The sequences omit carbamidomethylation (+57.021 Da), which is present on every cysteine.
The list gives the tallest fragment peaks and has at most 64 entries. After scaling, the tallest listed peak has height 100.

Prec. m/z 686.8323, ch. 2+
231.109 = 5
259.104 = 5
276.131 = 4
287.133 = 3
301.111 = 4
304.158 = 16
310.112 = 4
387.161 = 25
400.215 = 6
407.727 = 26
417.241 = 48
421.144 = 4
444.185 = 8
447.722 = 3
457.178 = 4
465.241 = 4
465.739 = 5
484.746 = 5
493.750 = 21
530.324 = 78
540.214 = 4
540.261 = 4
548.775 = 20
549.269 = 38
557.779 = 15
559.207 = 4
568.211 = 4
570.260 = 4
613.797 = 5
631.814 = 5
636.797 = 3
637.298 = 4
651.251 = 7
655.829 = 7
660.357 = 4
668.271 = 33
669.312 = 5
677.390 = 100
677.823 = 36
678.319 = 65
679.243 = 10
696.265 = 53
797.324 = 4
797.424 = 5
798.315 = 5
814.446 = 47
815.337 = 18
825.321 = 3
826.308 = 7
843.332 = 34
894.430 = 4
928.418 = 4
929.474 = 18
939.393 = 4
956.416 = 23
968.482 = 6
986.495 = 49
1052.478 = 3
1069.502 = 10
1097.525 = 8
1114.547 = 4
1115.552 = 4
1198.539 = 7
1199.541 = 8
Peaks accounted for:
304.158 y2
417.241 y3
530.324 y4
677.390 y5
814.446 y6
407.727 y6++
929.474 y7
465.241 y7++
986.495 y8
493.750 y8++
1114.547 y9
557.779 y9++
259.104 b2
387.161 b3
444.185 b4
559.207 b5
696.265 b6
843.332 b7
956.416 b8
1069.502 b9
1198.539 b10
287.133 y2-NH3
400.215 y3-NH3
660.357 y5-NH3
797.424 y6-NH3
968.482 y8-H2O
484.746 y8-H2O++
1097.525 y9-NH3
548.775 y9-H2O++
549.269 y9-NH3++
679.243 b6-NH3
825.321 b7-H2O
826.308 b7-NH3
939.393 b8-NH3
1052.478 b9-NH3
231.109 a2
668.271 a6
815.337 a7
928.418 a8
677.823 prec-H2O++
678.319 prec-NH3++
276.131 int FQ
301.111 int QGD
310.112 int GDH
457.178 int GDHF
1115.552 y9 iso1
1199.541 b10 iso1
Top hit: [-18.0106]-EFQGDHFLLER (favoured)
Measured neutral mass: 1371.650 Da

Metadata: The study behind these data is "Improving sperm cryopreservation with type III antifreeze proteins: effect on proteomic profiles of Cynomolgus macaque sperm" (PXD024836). Experimental condition: organism: Macaca fascicularis; material: sperm. Proteins were cut into peptides with trypsin. Source instrument: timsTOF Pro.